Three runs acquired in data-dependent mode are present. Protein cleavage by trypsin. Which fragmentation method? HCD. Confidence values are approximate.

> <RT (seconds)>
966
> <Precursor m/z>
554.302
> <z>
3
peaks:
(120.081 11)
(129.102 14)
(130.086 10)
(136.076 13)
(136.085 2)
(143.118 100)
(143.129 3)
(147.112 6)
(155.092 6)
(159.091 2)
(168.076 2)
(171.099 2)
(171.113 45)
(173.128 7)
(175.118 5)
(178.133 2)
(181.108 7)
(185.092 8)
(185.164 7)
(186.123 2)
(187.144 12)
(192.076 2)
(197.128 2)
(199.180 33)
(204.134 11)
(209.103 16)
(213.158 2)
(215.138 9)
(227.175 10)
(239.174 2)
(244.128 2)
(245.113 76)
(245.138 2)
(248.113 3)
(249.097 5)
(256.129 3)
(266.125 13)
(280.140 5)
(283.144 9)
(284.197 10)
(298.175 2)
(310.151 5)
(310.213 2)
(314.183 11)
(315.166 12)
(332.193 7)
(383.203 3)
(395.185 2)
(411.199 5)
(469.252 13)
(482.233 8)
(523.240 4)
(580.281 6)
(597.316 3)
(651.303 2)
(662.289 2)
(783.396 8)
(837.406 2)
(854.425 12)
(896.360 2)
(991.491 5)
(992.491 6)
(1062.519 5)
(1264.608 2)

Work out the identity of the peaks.
129.10 -> y1-H2O, 130.09 -> y1-NH3, 143.12 -> a2, 147.11 -> y1, 159.09 -> imm W, 171.11 -> b2, 181.11 -> internal AH-CO, 185.16 -> internal VL-CO, 186.12 -> y2-H2O, 187.14 -> internal IT-CO, 197.13 -> internal IT-H2O, 199.18 -> internal LI-CO, 204.13 -> y2, 209.10 -> internal AH, 213.16 -> internal VL, 215.14 -> internal IT, 227.18 -> internal LI, 266.13 -> internal QH, 280.14 -> internal AHA, 284.20 -> b3, 310.15 -> internal TAH, 314.18 -> y3-H2O, 315.17 -> y3-NH3, 332.19 -> y3, 395.19 -> internal HAW, 411.20 -> internal TTAH, 469.25 -> y4, 523.24 -> internal HAWQ, 580.28 -> y5-NH3, 597.32 -> y5, 783.40 -> y6, 837.41 -> y7-NH3, 854.43 -> y7, 991.49 -> y8, 992.49 -> y8 iso1, 1062.52 -> y9, 1264.61 -> y11

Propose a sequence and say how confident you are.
{"AVLITTAHAWQHQGK": "99%"}